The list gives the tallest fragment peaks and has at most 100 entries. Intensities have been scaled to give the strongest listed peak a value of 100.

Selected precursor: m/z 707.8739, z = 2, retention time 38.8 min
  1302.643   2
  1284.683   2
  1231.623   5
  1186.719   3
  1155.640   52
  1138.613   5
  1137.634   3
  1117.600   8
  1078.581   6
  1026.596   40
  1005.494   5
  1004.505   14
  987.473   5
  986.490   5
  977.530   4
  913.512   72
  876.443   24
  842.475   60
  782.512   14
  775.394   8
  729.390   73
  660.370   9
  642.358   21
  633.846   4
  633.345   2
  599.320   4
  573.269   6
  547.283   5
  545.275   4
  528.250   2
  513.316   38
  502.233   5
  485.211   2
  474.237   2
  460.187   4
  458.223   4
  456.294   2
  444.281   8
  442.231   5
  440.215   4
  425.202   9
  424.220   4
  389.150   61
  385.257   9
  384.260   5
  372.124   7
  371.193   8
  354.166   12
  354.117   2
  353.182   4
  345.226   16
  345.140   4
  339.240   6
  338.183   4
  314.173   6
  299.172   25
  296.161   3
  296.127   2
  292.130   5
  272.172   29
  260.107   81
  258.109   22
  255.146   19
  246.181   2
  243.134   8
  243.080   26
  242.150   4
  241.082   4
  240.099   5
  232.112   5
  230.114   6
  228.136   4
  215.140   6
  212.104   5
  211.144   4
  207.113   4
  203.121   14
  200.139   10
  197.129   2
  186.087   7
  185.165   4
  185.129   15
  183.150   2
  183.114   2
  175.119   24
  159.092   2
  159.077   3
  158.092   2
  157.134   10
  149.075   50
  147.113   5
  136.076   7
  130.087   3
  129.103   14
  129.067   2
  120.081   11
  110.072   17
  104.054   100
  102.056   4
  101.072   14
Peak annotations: 101.07 = immonium Q | 102.06 = immonium E | 104.05 = immonium M | 129.07 = int GA | 157.13 = int LA-CO | 158.09 = y1-NH3+ | 175.12 = y1+ | 183.15 = int LP-CO | 185.13 = int LA | 211.14 = int LP | 215.14 = int EL-CO | 230.11 = int QE-CO | 232.11 = a2+ | 240.10 = int QE-H2O | 242.15 = int GAL | 243.08 = b2-NH3+ | 243.13 = int EL | 255.15 = y2-NH3+ | 258.11 = int QE | 260.11 = b2+ | 272.17 = y2+ | 296.16 = int ELA-H2O | 314.17 = int ELA | 345.14 = int SEGA | 353.18 = int QEL-H2O | 371.19 = int QEL | 372.12 = b3-NH3+ | 385.26 = y3+ | 389.15 = b3+ | 442.23 = int QELA | 456.29 = y4+ | 474.24 = a4+ | 485.21 = b4-NH3+ | 502.23 = b4+ | 513.32 = y5+ | 545.28 = a5+ | 573.27 = b5+ | 633.35 = y12-H2O++ | 642.36 = y6+ | 729.39 = y7+ | 842.48 = y8+ | 913.51 = y9+ | 1026.60 = y10+ | 1137.63 = y11-H2O+ | 1138.61 = y11-NH3+ | 1155.64 = y11+
Match: MQELALSEGALPR
Reliability: high
Next best: nothing close
Elemental formula: C60H103N17O20S; Calculated mass: 1413.7286 Da; Mass error: +3.3 ppm; Intensity explained: 68%; Stretches of unproven order: M1-Q2

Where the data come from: Species of origin: Mus musculus. EVs isolated from conditioned media of GAN-KP cells; proteins analysed by LC-MS/MS on a Q Exactive and searched against SwissProt Mus musculus. Sample conditions: strain: GAN-KP gastric cancer cells; material: extracellular vesicles from conditioned medium. Proteolysis: trypsin. Acquisition instrument: Q Exactive.